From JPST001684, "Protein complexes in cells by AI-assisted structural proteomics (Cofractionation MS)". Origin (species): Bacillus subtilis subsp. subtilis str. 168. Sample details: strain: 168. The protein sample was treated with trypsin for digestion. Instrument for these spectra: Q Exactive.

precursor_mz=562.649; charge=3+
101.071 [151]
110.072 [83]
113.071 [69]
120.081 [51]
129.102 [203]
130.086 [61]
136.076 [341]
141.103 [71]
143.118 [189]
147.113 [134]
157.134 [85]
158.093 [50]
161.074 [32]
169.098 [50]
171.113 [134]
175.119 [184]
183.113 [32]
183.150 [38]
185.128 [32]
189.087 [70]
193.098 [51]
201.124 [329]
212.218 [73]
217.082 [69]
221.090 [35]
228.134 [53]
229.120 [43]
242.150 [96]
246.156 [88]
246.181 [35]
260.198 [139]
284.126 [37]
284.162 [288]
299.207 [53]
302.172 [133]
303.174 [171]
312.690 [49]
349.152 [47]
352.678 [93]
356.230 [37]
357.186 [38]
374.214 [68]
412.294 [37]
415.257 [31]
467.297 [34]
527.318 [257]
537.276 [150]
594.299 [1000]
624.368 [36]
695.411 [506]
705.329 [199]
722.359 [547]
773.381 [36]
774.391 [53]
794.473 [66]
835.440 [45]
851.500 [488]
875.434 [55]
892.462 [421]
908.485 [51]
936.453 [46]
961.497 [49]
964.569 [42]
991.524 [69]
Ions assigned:
- 175.119: y1 +R
- 246.156: y2 +A
- 374.214: y3 +Q
- 537.276: y4 +Y
- 594.299: y5 +G
- 722.359: y6 +Q
- 835.440: y7 +L
- 892.462: y8 +G
- 991.524: y9 +V
- 299.207: b3 +KAV
- 412.294: b4 +I
- 527.318: b5 +D
- 624.368: b6 +P
- 312.690: b6++
- 695.411: b7 +A
- 794.473: b8 +V
- 851.500: b9 +G
- 964.569: b10 +L
- 158.093: y1-NH3
- 357.186: y3-NH3
- 705.329: y6-NH3
- 875.434: y8-NH3
- 183.113: b2-NH3
- 141.103: b3-H2O++
- 143.118: int AV-CO
- 169.098: int PA
- 171.113: int AV
- 193.098: int GY-CO
- 201.124: int ID-CO
- 221.090: int GY
- 228.134: int AVG
- 229.120: int ID
- 242.150: int LQ
- 284.126: int DPA
- 349.152: int QGY
- 101.071: imm. Q
- 136.076: imm. Y
What it could be: {"KAVIDPAVGLQGYQAR": 0.99}
Modified residues: none
Elemental formula: C75H124N22O22
Matched intensity: 74%
Bonds covered: 13 of 15
From protein: Succinate--CoA ligase [ADP-forming] subunit beta (sucC, P80886)
Protein positions: 146-161
Protein's organism: Bacillus subtilis
Observed mass: 1684.925 Da
Order not shown by the fragments: K1-V3